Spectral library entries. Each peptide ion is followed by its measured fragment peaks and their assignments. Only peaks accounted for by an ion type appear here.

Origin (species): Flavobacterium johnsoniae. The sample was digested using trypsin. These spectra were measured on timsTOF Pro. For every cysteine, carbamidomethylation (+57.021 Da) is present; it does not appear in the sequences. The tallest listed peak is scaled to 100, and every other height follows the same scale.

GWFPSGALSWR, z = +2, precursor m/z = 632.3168
244.106 ... 27 [b(2)]
361.194 ... 5 [y(2)]
391.173 ... 5 [b(3)]
437.232 ... 23 [y(8)^2]
488.231 ... 2 [b(4)]
510.764 ... 27 [y(9)^2]
689.369 ... 9 [y(6)]
703.324 ... 4 [b(7)]
776.401 ... 26 [y(7)]
873.458 ... 100 [y(8)]
1020.525 ... 10 [y(9)]
Conf.: confident, 99%

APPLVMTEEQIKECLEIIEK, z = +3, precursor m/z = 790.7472
258.143 ... 2 [y(2)-H2O]
379.237 ... 3 [b(4)]
478.303 ... 3 [b(5)]
881.452 ... 4 [y(14)^2]
904.480 ... 3 [y(7)]
946.972 ... 2 [y(15)^2]
947.477 ... 3 [y(15)^2 isotope]
968.475 ... 2 [b(9)]
1053.050 ... 4 [y(17)^2]
1092.569 ... 1 [y(18)-H2O^2]
1150.092 ... 1 [y(19)^2]
1992.000 ... 4 [y(16)]
2202.144 ... 100 [y(18)]
2299.194 ... 21 [y(19)]
2370.237 ... 29 [prec]
Conf.: confident, 99%